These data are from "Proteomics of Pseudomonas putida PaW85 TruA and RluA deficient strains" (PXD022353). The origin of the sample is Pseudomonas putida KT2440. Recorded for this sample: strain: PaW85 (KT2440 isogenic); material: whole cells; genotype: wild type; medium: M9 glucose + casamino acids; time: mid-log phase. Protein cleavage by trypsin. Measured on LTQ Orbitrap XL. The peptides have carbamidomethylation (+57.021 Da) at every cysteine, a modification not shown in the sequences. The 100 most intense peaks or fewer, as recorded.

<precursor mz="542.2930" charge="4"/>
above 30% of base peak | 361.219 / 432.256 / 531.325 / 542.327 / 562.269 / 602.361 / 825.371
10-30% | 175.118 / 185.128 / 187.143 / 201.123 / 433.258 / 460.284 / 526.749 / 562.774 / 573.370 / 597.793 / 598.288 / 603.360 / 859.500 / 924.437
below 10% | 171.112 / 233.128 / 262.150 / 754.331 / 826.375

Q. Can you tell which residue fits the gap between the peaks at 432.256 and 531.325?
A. Gap: 99.069 | Match: valine (V) | Residue mass: 99.068

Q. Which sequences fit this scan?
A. DSVHSVEAVQAALSGIAVAVSR (prob. 0.99)

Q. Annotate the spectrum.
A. 171.112 internal AV, 175.118 y1, 185.128 internal AL, 201.123 internal LS, 262.150 y2, 361.219 y3, 432.256 y4, 433.258 y4 M+1, 526.749 b10^2, 531.325 y5, 562.269 b11^2, 562.774 b11^2 M+1, 597.793 b12^2, 602.361 y6, 603.360 y6 M+1, 754.331 b7, 825.371 b8, 826.375 b8 M+1, 859.500 y9, 924.437 b9

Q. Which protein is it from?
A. Aerotaxis receptor (PP_4521, Q88EE4), residues 434 to 455.